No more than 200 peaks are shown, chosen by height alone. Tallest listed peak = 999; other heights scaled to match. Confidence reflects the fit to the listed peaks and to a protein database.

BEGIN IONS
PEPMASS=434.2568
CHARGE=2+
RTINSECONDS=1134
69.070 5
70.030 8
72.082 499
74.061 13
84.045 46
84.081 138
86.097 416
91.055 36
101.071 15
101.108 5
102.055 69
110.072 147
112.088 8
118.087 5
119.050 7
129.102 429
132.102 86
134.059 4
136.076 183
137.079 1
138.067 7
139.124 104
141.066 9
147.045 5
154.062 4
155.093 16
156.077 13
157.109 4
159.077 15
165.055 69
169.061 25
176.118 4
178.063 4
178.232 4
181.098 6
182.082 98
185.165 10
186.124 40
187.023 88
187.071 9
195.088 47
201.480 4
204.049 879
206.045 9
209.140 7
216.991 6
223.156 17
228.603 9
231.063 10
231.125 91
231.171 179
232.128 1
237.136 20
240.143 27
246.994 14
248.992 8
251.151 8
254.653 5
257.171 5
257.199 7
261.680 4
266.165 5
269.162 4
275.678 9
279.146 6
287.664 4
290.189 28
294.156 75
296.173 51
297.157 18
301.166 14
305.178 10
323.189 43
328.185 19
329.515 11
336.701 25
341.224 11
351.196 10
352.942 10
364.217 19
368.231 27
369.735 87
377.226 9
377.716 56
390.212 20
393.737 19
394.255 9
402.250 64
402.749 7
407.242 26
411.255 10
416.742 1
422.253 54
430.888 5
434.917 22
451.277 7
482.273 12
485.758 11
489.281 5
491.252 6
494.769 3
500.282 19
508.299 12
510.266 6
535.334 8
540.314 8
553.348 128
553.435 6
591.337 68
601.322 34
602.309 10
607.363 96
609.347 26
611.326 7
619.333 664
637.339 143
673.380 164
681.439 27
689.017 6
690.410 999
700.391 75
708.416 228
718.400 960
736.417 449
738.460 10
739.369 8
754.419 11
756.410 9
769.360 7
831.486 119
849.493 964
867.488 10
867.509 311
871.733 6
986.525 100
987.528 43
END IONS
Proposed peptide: EGKKGHVL (confidence 99%)
Modified residues: none
Formula: C38H66N12O11
Theoretical neutral mass: 866.4974 Da
Precursor mass error: +1.9 ppm
Share of listed intensity explained: 46%
Bond coverage: 6 of 7
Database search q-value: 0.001
From protein: Nuclear receptor corepressor 2 (NCOR2, Q9Y618)
Location: 1271-1278
Precursor neutral mass: 866.499 Da
Order taken from the database: K4-G5
Peak annotations: 72.082 immonium V; 84.045 immonium E-H2O; 84.081 immonium K-NH3; 86.097 immonium L/I; 101.108 immonium K; 102.055 a1+; 110.072 immonium H; 132.102 y1+; 159.077 a2+; 169.061 b2-H2O+; 187.071 b2+; 231.171 y2+; 294.156 internal GHV; 297.157 b3-H2O+; 341.224 y6++; 368.231 y3+; 369.735 y7++; 407.242 y4-H2O+; 422.253 internal KGHV; 451.277 internal KKGH; 482.273 b5-H2O+; 500.282 b5+; 553.348 y5+; 609.347 a6+; 619.333 b6-H2O+; 637.339 b6+; 681.439 y6+; 708.416 a7+; 718.400 b7-H2O+; 736.417 b7+; 738.460 y7+; 867.509 p+

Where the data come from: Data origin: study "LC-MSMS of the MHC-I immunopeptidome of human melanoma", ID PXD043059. Sample origin: Homo sapiens. Sample conditions: extract: MHC class I immunoprecipitated peptides. The peptides were not produced by a protease digestion step. The instrument used was orbitrap.